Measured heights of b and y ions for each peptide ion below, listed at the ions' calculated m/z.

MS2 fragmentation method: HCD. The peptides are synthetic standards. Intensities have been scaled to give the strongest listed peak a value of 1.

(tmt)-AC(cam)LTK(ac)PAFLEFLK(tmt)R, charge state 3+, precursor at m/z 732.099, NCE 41
175.119[0.620] [y1]
301.207[0.570] [b1]
396.768[0.470] [y4++]
423.241[0.110] [b5++]
461.238[0.760] [b2]
471.768[0.110] [b6++]
517.832[0.070] [y6++]
574.322[0.520] [b3]
591.366[0.070] [y7++]
645.461[0.090] [y3]
760.464[0.090] [y10++]
792.529[0.350] [y4]
845.475[1.000] [b5]
867.529[0.080] [y12++]
921.572[0.260] [y5]
1010.589[0.110] [b13++]
1013.565[0.230] [b7]
1034.656[0.250] [y6]
1181.724[0.190] [y7]
1252.761[0.150] [y8]
1349.814[0.980] [y9]

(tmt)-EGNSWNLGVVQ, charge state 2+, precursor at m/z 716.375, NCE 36
147.076[1.000] [y1]
246.145[0.780] [y2]
359.213[0.070] [b1]
416.234[0.040] [b2]
530.277[0.230] [b3]
617.309[0.440] [b4]
803.389[0.260] [b5]
917.431[0.710] [b6]
1030.516[0.190] [b7]
1087.537[0.720] [b8]
1186.605[0.200] [b9]
1285.674[0.030] [b10]

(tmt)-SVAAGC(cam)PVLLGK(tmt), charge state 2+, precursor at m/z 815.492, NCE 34
317.202[0.490] [b1]
376.276[0.310] [y1]
416.271[0.630] [b2]
433.297[0.860] [y2]
487.308[0.710] [b3]
546.381[0.570] [y3]
558.345[0.540] [b4]
615.366[0.300] [b5]
659.465[0.470] [y4]
758.534[0.050] [y5]
775.397[0.860] [b6]
855.586[1.000] [y6]
872.450[0.050] [b7]
971.518[0.350] [b8]
1015.617[0.160] [y7]
1072.639[0.320] [y8]
1084.602[0.360] [b9]
1143.676[0.240] [y9]
1197.686[0.240] [b10]
1214.713[0.320] [y10]
1254.708[0.070] [b11]
1313.781[0.080] [y11]

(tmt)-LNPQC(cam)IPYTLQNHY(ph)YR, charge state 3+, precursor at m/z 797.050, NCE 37
175.119[0.120] [y1]
338.182[0.050] [y2]
343.254[0.150] [b1]
359.639[0.050] [y4++]
416.661[0.020] [y5++]
457.297[1.000] [b2]
537.232[0.030] [y7++]
554.350[0.050] [b3]
581.212[0.110] [y3]
587.756[0.050] [y8++]
669.287[0.020] [y9++]
682.409[0.460] [b4]
717.814[0.090] [y10++]
718.271[0.160] [y4]
832.314[0.140] [y5]
842.439[0.500] [b5]
955.523[0.220] [b6]
960.372[0.020] [y6]
1073.456[0.090] [y7]
1174.504[0.110] [y8]
1434.620[0.240] [y10]

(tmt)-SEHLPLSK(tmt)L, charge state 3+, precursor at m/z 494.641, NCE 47
292.156[0.120] [b3++]
317.202[0.220] [b1]
446.245[1.000] [b2]
489.360[0.080] [y2]
576.392[0.330] [y3]
583.304[0.380] [b3]
689.476[0.140] [y4]
696.388[0.030] [b4]
786.529[0.080] [y5]

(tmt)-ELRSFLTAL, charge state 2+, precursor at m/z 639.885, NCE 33
132.102[0.110] [y1]
203.139[0.280] [y2]
304.187[0.100] [y3]
358.219[0.100] [b4++]
359.213[0.170] [b1]
417.271[0.010] [y4]
431.753[0.140] [b5++]
472.297[0.050] [b2]
488.295[0.240] [b6++]
538.819[0.710] [b7++]
574.337[1.000] [b8++]
628.398[0.050] [b3]
715.430[0.030] [b4]
807.472[0.050] [y7]
862.498[0.040] [b5]
920.556[0.160] [y8]
975.582[0.090] [b6]
1076.630[0.080] [b7]
1147.667[0.040] [b8]